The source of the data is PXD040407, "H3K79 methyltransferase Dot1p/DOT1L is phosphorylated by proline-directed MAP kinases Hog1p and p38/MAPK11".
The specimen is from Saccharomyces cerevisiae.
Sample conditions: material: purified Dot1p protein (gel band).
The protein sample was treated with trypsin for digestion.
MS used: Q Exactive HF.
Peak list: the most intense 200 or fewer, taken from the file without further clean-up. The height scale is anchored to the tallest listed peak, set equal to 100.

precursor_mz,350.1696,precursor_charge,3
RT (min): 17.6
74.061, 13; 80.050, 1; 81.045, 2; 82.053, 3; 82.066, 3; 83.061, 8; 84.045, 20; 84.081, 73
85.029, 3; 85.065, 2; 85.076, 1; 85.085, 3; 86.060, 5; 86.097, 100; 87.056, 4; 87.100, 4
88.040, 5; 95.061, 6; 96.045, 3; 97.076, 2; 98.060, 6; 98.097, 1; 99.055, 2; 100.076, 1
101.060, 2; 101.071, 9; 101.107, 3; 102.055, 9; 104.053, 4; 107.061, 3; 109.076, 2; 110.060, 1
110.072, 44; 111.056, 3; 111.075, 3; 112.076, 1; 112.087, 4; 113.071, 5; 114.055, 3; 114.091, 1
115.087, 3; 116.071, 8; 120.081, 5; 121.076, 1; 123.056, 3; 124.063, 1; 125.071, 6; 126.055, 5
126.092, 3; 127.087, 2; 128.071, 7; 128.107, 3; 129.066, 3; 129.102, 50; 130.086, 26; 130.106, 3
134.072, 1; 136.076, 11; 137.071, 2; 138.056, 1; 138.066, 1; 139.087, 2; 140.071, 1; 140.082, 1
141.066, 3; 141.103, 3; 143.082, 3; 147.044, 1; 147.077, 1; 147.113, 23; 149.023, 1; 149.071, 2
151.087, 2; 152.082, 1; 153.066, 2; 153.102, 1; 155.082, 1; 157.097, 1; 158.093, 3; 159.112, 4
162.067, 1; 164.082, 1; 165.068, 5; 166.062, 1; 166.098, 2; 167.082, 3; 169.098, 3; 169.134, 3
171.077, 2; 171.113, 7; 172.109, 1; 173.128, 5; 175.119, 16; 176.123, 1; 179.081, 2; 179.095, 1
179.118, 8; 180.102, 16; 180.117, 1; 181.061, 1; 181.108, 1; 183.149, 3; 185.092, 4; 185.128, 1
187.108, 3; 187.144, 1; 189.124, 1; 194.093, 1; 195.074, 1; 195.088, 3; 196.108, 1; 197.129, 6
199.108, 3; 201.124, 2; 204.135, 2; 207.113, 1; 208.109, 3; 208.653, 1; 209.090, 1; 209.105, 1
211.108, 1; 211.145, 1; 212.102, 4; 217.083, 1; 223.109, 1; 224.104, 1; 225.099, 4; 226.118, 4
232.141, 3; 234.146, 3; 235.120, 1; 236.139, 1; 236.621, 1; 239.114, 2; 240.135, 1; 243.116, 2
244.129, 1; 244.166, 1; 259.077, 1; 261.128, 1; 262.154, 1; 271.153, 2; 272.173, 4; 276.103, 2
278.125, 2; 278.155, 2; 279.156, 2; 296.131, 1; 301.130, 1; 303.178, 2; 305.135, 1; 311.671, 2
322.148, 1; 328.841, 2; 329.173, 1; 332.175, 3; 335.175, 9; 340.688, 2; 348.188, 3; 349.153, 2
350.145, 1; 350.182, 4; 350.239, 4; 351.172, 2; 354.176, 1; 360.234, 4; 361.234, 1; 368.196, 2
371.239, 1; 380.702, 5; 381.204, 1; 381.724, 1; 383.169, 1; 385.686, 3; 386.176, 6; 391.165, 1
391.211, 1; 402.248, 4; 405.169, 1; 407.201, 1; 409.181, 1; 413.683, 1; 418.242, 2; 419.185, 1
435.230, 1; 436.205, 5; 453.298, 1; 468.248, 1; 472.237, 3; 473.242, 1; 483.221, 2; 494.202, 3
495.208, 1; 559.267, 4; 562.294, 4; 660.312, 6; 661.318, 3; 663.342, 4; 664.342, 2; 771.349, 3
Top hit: IM[Oxidation]QTSHGMK, 95%
Modified residues: oxidation on M2 | Monoisotopic mass: 1047.4841 Da | Precursor error: +2.7 ppm | Backbone bonds with an ion: 7 of 8 | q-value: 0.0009 | Residues whose order the peaks leave open: I1-M2
Annotated peaks:
147.113: y1
74.061: y1²⁺
278.155: y2
335.175: y3
472.237: y4
236.621: y4²⁺
559.267: y5
660.312: y6
261.128: b2
771.349: b7
386.176: b7²⁺
129.102: y1-H2O
130.086: y1-NH3
322.148: y6-NH3²⁺
385.686: y7-H2O²⁺
197.129: b2-CH4SO
243.116: b2-H2O
383.169: internal TSHG
84.045: imm. Q-NH3
84.081: imm. K-NH3
86.097: imm. L/I
101.071: imm. Q
101.107: imm. K
104.053: imm. M
110.072: imm. H
87.100: imm. L/I isotope
111.075: imm. H isotope
130.106: y1-H2O isotope
473.242: y4 isotope
661.318: y6 isotope